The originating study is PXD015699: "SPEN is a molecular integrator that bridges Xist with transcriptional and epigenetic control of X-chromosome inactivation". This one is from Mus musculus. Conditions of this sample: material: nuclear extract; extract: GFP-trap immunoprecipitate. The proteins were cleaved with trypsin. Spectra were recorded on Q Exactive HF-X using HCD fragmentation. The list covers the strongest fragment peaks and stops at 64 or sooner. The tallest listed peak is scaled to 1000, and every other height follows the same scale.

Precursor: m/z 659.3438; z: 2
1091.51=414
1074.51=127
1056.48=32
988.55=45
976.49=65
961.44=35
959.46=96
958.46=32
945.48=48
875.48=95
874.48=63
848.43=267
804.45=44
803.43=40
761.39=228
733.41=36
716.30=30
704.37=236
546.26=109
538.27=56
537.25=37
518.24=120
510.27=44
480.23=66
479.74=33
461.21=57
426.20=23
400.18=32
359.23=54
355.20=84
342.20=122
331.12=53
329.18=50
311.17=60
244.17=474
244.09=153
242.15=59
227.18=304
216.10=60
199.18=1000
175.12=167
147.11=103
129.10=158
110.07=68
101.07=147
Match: LIDQSGPPHEPK
Probability: 0.99
Modifications: none | Formula: C58H92N16O19 | Error: +0.4 ppm | Matched intensity: 81% | Bonds covered: 9 of 11 | Protein: Double-stranded RNA-specific adenosine deaminase (Adar, Q99MU3) | Residues: 695-706 | Organism: Mus musculus | Precursor neutral mass: 1316.673 Da | Residues whose order the peaks leave open: none
Identified fragments:
1091.51=414 "y10"
1074.51=127 "b10"
1056.48=32 "unknown"
988.55=45 "unknown"
976.49=65 "y9"
961.44=35 "unknown"
959.46=96 "y9-NH3"
958.46=32 "unknown"
945.48=48 "b9"
875.48=95 "unknown"
874.48=63 "unknown"
848.43=267 "y8"
804.45=44 "unknown"
803.43=40 "unknown"
761.39=228 "y7"
733.41=36 "unknown"
716.30=30 "unknown"
704.37=236 "y6"
546.26=109 "y10++"
538.27=56 "unknown"
537.25=37 "y10-H2O++"
518.24=120 "unknown"
510.27=44 "y4"
480.23=66 "y9-NH3++"
479.74=33 "y9-H2O++"
461.21=57 "int. PPHE"
426.20=23 "unknown"
400.18=32 "unknown"
359.23=54 "unknown"
355.20=84 "y3-H2O"
342.20=122 "b3"
331.12=53 "int. DQS"
329.18=50 "unknown"
311.17=60 "unknown"
244.17=474 "y2"
244.09=153 "int. DQ"
242.15=59 "unknown"
227.18=304 "b2"
216.10=60 "int. QS"
199.18=1000 "a2"
175.12=167 "unknown"
147.11=103 "y1"
129.10=158 "y1-H2O"
110.07=68 "imm. H"
101.07=147 "imm. Q"